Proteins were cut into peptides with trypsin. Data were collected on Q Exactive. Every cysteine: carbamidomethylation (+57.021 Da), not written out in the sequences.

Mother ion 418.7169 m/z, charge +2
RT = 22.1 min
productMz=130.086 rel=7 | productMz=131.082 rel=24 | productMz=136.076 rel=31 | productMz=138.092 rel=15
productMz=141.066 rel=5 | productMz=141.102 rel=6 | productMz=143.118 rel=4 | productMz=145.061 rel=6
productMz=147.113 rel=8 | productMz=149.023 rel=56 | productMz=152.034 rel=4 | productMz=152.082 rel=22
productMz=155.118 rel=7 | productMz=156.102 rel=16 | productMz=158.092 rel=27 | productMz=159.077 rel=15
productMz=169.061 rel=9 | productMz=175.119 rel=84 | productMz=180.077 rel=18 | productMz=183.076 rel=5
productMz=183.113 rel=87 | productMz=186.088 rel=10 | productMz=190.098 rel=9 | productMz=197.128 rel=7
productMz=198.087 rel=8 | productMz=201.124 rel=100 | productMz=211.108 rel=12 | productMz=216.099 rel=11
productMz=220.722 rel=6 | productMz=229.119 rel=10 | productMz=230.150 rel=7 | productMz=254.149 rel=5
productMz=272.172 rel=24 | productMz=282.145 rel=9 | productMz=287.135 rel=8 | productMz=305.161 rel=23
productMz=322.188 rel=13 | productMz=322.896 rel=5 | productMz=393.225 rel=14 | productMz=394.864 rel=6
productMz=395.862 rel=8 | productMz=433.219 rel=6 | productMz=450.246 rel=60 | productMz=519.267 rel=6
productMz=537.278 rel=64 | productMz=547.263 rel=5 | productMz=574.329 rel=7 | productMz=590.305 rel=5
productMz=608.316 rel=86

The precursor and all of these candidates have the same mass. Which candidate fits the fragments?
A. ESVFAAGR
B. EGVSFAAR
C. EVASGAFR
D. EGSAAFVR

C, i.e. EVASGAFR. The counts of b and y ions that match are 1 for A, 1 for B, 7 for C and 1 for D.

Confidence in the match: 99%
Annotation: 131.082 internal AS-CO; 141.066 internal AS-H2O; 145.061 internal SG; 158.092 y_1-NH3; 159.077 internal AS; 175.119 y_1; 198.087 internal ASG-H2O; 201.124 a_2; 211.108 b_2-H2O; 216.099 internal ASG; 229.119 b_2; 282.145 b_3-H2O; 287.135 internal ASGA; 305.161 y_2-NH3; 322.188 y_2; 393.225 y_3; 433.219 y_4-NH3; 450.246 y_4; 519.267 y_5-H2O; 537.278 y_5; 590.305 y_6-H2O; 608.316 y_6